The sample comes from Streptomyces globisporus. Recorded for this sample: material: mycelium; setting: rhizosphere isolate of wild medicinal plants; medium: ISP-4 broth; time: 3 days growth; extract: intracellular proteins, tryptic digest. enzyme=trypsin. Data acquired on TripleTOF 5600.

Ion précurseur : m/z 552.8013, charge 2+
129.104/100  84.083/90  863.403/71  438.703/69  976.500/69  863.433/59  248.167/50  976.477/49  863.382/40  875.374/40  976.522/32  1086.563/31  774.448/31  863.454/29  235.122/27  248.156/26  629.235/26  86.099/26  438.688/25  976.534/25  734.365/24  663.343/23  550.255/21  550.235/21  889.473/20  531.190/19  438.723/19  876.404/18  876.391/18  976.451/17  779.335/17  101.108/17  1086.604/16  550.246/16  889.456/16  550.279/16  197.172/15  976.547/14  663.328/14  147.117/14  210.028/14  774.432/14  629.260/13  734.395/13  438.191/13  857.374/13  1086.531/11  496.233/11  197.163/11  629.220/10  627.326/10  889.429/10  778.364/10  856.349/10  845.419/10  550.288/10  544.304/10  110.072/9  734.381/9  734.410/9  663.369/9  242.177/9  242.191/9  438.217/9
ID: KIEALGSSSGR
How sure: 0.99
Mods: none
Chemical formula: C45H81N15O17
Monoisotopic mass: 1103.5935 Da
Precursor error: -4.9 ppm
Share of listed intensity explained: 16%
Backbone bonds with an ion: 5 of 10
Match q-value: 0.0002
Precursor neutral mass: 1103.588 Da
Ion assignments:
550.255 → y6
663.343 → y7
734.381 → y8
863.433 → y9
976.500 → y10
242.191 → b2
845.419 → y9-H2O
101.108 → a1
86.099 → imm. L/I